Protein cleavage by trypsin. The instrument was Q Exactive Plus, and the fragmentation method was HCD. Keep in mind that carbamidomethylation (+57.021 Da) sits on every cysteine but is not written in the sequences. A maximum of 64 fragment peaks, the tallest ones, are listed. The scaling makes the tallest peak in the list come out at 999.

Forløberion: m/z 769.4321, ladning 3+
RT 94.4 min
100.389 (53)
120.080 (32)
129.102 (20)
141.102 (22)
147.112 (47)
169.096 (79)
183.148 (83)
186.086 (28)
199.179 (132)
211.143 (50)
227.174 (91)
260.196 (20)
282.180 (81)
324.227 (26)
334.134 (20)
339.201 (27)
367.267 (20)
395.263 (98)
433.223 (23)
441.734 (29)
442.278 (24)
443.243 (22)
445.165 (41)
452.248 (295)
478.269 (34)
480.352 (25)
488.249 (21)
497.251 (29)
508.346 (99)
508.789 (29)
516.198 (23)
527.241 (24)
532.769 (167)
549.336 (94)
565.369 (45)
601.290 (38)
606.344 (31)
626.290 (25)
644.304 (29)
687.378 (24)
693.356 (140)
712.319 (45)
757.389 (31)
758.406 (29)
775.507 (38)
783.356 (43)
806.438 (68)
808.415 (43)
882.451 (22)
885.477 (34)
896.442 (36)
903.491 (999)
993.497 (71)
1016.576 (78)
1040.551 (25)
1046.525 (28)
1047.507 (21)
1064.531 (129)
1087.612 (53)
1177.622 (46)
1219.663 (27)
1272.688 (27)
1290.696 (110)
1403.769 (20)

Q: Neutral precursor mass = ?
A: The neutral mass is 2305.274 Da, from (m/z − 1.00728) × 3.

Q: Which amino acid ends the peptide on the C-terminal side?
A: Lysine, K.

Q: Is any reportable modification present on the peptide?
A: No, none.

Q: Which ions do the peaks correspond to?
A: 903.491 y8, 452.248 y8(2+), 693.356 y6, 199.179 a2, 1290.696 b14, 508.346 b5, 395.263 b4, 549.336 internal PALGPL, 227.174 b2, 183.148 internal LP-28, 282.180 internal LPA, 169.096 internal PA, 1016.576 y9, 806.438 y7, 1087.612 y10, 211.143 internal LP, 147.112 y1, 565.369 b6, 775.507 b8, 885.477 y8-18, 478.269 y4, 757.389 y15-18(2+), 644.304 internal PLSQSM, 508.789 y9(2+), 186.086 internal GQ, 1272.688 y12, 339.201 internal PALG, 1219.663 b13, 324.227 b3, 480.352 a5, 1040.551 y21(2+), 527.241 internal PLGSDG, 443.243 y8-18(2+), 141.102 internal PA-28, 129.102 y1-18, 367.267 a4, 1403.769 b15, 260.196 y2

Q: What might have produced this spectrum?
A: LLPALGPLGSDGQALPLSQSMLK
Certainty: 0.99